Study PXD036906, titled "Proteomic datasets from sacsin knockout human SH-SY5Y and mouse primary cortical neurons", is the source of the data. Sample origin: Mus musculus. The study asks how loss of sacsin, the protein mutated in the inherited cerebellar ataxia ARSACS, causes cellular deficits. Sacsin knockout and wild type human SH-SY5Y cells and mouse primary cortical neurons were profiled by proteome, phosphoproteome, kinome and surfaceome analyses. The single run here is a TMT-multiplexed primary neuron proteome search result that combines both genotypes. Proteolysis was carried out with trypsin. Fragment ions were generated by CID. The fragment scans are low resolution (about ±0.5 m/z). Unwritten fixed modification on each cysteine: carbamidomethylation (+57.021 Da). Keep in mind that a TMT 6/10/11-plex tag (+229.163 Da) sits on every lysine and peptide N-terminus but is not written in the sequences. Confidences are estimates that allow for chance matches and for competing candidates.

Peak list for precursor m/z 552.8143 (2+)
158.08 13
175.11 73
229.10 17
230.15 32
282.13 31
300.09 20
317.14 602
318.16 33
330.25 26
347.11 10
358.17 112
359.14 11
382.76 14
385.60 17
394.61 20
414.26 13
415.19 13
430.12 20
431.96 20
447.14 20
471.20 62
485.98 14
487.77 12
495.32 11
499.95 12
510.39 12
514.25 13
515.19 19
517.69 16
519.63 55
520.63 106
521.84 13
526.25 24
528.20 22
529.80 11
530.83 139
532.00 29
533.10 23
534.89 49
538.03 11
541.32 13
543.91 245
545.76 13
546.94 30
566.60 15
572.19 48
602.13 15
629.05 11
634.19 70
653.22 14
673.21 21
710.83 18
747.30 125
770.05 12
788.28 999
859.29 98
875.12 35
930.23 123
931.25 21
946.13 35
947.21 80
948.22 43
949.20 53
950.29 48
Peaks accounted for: [(175.11, "y1"), (300.09, "y3-NH3"), (317.14, "y3"), (330.25, "a1"), (358.17, "b1"), (359.14, "b1 13C"), (431.96, "y4"), (471.20, "b2"), (543.91, "parent-H2O^2+"), (572.19, "b3"), (634.19, "y6"), (673.21, "b4"), (747.30, "y7"), (788.28, "b5"), (859.29, "b6"), (930.23, "b7"), (931.25, "b7 13C")]
Best candidate: QLTTDAAR
Est. probability: 99%
Modified residues: only the fixed ones
Precursor mass error: +0.2 ppm
Explained intensity: 68%
Bonds covered: 7 of 7
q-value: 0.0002
Source protein: Mediator of RNA polymerase II transcription subunit 8 (Med8, Q9D7W5)
Residues: 123-130
Order not shown by the fragments: none